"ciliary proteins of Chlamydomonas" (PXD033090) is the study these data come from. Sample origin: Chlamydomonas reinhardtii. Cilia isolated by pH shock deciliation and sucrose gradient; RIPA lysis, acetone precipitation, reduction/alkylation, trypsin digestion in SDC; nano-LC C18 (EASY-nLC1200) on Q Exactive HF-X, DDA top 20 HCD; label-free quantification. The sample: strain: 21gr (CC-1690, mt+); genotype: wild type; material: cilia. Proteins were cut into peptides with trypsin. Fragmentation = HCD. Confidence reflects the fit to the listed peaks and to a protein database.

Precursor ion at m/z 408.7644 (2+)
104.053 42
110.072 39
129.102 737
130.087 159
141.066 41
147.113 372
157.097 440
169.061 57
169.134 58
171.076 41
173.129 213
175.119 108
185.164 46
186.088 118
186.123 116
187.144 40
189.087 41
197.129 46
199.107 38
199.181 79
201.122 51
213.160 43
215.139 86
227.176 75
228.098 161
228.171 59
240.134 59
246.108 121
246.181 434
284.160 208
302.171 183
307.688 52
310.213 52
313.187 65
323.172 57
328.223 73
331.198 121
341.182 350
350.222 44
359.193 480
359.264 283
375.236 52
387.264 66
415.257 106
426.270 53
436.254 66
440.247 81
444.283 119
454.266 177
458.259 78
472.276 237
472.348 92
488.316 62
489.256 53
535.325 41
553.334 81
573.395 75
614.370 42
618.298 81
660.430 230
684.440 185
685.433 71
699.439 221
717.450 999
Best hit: VGSTLIVK
Posterior probability: 0.99
Molecular formula: C37H69N9O11
Calculated monoisotopic mass: 815.5117 Da
Precursor mass error: +3.2 ppm
Intensity explained: 68%
Bond coverage: 7 of 7
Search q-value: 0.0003
Ion assignments:
717.450: y7
129.102: a2
359.193: int(GSTL)
157.097: b2
246.181: y2
147.113: y1
359.264: y3
660.430: y6
699.439: y7-H2O
284.160: int(STL-H2O)
302.171: int(STL)
228.098: int(GST-H2O)
130.087: y1-NH3
246.108: int(GST)
415.257: int(STLI)
472.348: y4
215.139: int(TL)
440.247: b5-H2O
553.334: b6-H2O
199.181: int(LI-CO)
458.259: b5
227.176: int(LI)
573.395: y5
328.223: int(TLI)
228.171: y2-H2O
310.213: int(TLI-H2O)
185.164: int(IV-CO)
197.129: int(TL-H2O)
350.222: y7-H2O 2+
213.160: int(IV)
171.076: int(ST-H2O)
189.087: int(ST)
187.144: int(TL-CO)